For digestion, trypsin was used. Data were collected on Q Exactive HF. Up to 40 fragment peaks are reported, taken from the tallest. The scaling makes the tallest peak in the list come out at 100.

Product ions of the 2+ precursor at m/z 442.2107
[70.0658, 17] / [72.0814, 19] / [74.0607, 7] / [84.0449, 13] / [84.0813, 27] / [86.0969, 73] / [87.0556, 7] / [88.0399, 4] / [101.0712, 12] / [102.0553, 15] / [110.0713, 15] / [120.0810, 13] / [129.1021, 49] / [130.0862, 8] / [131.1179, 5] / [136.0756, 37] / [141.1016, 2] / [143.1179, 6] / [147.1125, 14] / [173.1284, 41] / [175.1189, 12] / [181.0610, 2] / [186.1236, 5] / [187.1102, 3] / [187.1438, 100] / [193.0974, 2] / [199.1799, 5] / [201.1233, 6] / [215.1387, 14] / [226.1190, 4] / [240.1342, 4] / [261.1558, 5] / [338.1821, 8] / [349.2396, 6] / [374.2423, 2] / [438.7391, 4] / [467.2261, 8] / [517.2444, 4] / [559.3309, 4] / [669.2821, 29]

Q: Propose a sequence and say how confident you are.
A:
* TISDEYR (confidence 98%)

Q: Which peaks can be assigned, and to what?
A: 175.1189 y1+, 338.1821 y2+, 467.2261 y3+, 669.2821 y5+, 215.1387 b2+, 74.0607 a1+, 187.1438 a2+, 173.1284 IS-CO internal, 201.1233 IS internal, 84.0449 E-H2O immonium, 86.0969 L/I immonium, 88.0399 D immonium, 102.0553 E immonium, 136.0756 Y immonium

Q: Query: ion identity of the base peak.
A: The m/z 187.1438 peak is a2+, meaning the first 2 residues (TI), charge 1+, minus CO.